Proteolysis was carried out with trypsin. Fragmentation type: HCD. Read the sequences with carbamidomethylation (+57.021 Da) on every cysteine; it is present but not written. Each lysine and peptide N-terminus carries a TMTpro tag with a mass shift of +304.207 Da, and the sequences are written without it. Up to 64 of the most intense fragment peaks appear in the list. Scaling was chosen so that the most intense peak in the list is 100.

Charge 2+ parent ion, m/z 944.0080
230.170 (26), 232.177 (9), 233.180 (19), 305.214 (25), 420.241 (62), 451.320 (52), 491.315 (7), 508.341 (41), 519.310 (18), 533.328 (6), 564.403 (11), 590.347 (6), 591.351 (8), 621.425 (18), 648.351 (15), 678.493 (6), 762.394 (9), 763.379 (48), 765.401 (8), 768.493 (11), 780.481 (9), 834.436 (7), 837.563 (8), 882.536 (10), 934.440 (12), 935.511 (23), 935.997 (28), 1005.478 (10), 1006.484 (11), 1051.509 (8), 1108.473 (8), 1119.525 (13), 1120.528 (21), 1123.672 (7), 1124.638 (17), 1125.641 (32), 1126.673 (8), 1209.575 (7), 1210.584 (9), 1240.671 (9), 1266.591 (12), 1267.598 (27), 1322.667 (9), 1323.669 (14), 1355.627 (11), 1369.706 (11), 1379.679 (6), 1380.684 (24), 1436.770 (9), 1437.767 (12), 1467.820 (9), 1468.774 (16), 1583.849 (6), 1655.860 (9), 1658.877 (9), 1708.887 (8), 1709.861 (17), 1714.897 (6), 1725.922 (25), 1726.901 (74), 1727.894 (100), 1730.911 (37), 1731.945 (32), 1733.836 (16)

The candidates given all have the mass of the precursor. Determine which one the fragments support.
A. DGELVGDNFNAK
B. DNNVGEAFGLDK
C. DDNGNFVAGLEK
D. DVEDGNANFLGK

Answer: D (DVEDGNANFLGK). Tally of matched b and y ions: 2 for A, 2 for B, 3 for C and 15 for D.

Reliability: 99%
Fragment assignments:
ion	m/z
tag ion	305.21
b1	420.24
y1	451.32
a2	491.32
y2	508.34
b2	519.31
y3	621.43
b3	648.35
b4	763.38
y4	768.49
y5	882.54
b6	934.44
b7	1005.48
b7 M+1	1006.48
b8	1119.53
y8	1124.64
b9	1266.59
b10	1379.68